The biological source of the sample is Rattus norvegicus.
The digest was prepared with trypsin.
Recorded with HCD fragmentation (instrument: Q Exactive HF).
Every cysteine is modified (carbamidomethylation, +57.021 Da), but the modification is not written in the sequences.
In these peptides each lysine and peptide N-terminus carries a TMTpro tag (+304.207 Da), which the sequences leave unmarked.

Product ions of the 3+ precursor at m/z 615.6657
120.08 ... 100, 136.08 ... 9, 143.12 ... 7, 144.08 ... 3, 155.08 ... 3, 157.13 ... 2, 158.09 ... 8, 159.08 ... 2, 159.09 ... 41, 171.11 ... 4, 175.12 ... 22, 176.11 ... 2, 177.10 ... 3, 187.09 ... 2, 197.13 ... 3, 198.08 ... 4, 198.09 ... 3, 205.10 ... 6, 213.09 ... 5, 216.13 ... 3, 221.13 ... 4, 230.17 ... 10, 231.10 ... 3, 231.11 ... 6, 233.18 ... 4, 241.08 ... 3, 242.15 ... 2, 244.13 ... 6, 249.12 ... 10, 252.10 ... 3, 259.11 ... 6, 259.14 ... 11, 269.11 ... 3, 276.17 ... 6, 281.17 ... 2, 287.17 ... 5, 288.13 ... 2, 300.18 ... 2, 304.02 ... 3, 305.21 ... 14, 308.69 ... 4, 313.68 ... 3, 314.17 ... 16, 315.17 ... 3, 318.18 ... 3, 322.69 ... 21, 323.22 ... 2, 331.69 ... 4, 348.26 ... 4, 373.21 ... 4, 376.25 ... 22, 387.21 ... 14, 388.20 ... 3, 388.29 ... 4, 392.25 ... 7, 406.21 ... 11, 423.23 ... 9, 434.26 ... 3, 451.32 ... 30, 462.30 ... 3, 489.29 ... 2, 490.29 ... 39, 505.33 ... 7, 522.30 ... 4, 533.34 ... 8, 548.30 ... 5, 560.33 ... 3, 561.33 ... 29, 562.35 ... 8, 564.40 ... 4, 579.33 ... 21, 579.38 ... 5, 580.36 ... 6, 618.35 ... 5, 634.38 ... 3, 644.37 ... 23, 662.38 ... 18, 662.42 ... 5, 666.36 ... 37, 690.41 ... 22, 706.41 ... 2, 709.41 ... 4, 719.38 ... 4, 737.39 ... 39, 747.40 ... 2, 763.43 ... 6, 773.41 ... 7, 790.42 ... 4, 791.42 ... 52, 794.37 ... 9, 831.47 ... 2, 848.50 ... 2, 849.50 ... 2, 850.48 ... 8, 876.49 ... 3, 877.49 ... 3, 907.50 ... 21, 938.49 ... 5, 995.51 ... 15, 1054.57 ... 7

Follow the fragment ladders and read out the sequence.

The precursor m/z of 615.6657 at charge 3+ translates to a neutral mass of 1843.975 Da.

y series | from C-terminus | start H2O + H+ (19.018):
y1 175.12: +156.10 = R
y2 276.17: +101.05 = T
y3 423.23: +147.06 = F
y4 522.30: +99.07 = V
y5 579.33: +57.03 = G
y6 666.36: +87.03 = S
y7 737.39: +71.03 = A
y8 850.48: +113.09 = L/I
y9 907.50: +57.02 = G
y10 1054.57: +147.07 = F
Spacing between the final y ion and MH+: 790.41 = a gap, not read here

Stepping through the b ions from the N-terminus, beginning from a proton (1.007):
b1 376.25: +375.24 = A with the terminal +304.21
b2 490.29: +114.04 = N
b3 561.33: +71.04 = A
b4 662.38: +101.05 = T
b5 791.42: +129.04 = E
b6 938.49: +147.07 = F
b7 995.51: +57.02 = G

Record: peptide ANATEFGLASGVFTR, matched; mass 1843.975 Da, calculated. The mass differences alone cannot distinguish L from I.

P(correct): 99%
Identified fragments: 175.12 y1; 276.17 y2; 423.23 y3; 522.30 y4; 579.33 y5; 666.36 y6; 737.39 y7; 850.48 y8; 907.50 y9; 1054.57 y10; 376.25 b1; 490.29 b2; 561.33 b3; 662.38 b4; 791.42 b5; 938.49 b6; 995.51 b7; 158.09 y1-NH3; 259.14 y2-NH3; 406.21 y3-NH3; 719.38 y7-H2O; 644.37 b4-H2O; 773.41 b5-H2O; 348.26 a1; 462.30 a2; 533.34 a3; 634.38 a4; 763.43 a5; 143.12 internal GL-CO; 159.08 internal AS; 171.11 internal GL; 177.10 internal FG-CO; 205.10 internal FG; 213.09 internal TE-H2O; 221.13 internal FT-CO; 231.10 internal TE; 231.11 internal FT-H2O; 242.15 internal GLA; 244.13 internal SGV; 249.12 internal FT; 315.17 internal ASGV; 318.18 internal FGL; 120.08 immonium F; 305.21 tag ion